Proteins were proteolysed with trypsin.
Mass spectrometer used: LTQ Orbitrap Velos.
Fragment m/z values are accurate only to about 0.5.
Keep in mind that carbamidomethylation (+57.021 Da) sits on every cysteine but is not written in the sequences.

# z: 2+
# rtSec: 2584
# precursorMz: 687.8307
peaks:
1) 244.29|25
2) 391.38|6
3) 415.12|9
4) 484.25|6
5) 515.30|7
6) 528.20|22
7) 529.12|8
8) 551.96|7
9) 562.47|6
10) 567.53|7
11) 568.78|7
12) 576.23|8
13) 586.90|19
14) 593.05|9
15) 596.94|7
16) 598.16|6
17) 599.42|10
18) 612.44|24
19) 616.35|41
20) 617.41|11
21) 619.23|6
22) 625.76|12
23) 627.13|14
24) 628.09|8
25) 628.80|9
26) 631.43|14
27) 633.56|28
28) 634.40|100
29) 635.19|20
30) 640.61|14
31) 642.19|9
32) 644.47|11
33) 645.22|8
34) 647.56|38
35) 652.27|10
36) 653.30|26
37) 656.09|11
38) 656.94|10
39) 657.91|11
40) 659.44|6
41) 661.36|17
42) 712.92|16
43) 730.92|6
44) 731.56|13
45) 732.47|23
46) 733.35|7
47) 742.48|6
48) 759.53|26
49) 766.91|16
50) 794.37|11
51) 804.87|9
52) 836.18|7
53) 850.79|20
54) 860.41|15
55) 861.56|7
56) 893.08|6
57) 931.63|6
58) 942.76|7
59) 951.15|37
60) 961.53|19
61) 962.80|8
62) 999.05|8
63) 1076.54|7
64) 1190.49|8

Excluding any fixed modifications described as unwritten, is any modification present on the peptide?
No modifications to list.

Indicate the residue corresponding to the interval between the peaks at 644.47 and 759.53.
It works out to 115.06, which fits aspartate (D) (residue mass 115.03).

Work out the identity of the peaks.
y2 (244.29) | y3 (391.38) | y5 (616.35) | y6 (731.56) | y7 (860.41) | y8 (961.53) | y9 (1076.54) | y10 2+ (567.53) | y11 (1190.49) | y12 2+ (631.43) | b6 (515.30) | b7 (644.47) | b8 (759.53) | y5-NH3 (599.42) | y5 isotope (617.41) | y7 isotope (861.56)

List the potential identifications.
LAGGDTEDPQFPK (confidence 0.99)

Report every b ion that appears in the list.
b6, b7 and b8.